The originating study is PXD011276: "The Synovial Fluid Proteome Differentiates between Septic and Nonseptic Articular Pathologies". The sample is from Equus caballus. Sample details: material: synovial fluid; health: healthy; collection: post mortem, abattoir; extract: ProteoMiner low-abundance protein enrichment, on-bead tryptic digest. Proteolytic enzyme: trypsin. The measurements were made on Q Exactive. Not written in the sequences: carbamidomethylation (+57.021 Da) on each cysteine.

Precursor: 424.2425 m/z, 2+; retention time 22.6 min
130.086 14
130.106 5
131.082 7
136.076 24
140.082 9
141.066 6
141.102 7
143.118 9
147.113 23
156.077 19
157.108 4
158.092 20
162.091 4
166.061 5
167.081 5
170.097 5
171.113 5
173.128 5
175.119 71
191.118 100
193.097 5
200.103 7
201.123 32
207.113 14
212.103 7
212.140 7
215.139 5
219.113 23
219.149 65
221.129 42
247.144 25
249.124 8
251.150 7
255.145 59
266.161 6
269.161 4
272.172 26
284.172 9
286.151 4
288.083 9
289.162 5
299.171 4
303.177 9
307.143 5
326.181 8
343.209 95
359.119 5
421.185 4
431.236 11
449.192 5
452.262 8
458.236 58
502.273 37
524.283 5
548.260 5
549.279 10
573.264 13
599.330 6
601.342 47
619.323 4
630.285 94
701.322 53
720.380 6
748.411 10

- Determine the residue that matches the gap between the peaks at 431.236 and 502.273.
  It works out to 71.037, which fits alanine (A) (residue mass 71.037).

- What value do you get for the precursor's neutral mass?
  The value is 846.470 Da, the product of (m/z − 1.00728) and 2.

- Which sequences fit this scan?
  VFVAQAGR
Assignment confidence: very high, 99%

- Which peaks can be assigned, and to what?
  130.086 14 unknown
130.106 5 unknown
131.082 7 unknown
136.076 24 unknown
140.082 9 unknown
141.066 6 unknown
141.102 7 unknown
143.118 9 unknown
147.113 23 unknown
156.077 19 unknown
157.108 4 y1-18
158.092 20 y1-17
162.091 4 unknown
166.061 5 unknown
167.081 5 unknown
170.097 5 unknown
171.113 5 unknown
173.128 5 unknown
175.119 71 y1
191.118 100 unknown
193.097 5 unknown
200.103 7 unknown
201.123 32 unknown
207.113 14 unknown
212.103 7 unknown
212.140 7 unknown
215.139 5 unknown
219.113 23 unknown
219.149 65 a2
221.129 42 unknown
247.144 25 b2
249.124 8 unknown
251.150 7 unknown
255.145 59 unknown
266.161 6 unknown
269.161 4 unknown
272.172 26 unknown
284.172 9 unknown
286.151 4 y3-17
288.083 9 unknown
289.162 5 unknown
299.171 4 VAQ internal
303.177 9 y3
307.143 5 unknown
326.181 8 unknown
343.209 95 unknown
359.119 5 unknown
421.185 4 unknown
431.236 11 y4
449.192 5 unknown
452.262 8 unknown
458.236 58 unknown
502.273 37 y5
524.283 5 unknown
548.260 5 unknown
549.279 10 unknown
573.264 13 unknown
599.330 6 unknown
601.342 47 y6
619.323 4 unknown
630.285 94 unknown
701.322 53 unknown
720.380 6 unknown
748.411 10 y7

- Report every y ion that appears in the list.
  y1, y3, y4, y5, y6 and y7.

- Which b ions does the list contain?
  b2.

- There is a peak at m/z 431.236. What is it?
  m/z: 431.236 | Ion: y4 | Description: the last 4 residues (QAGR), charge 1+

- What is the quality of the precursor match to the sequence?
  The m/z calculates to 424.2429, so the error is -0.9 ppm.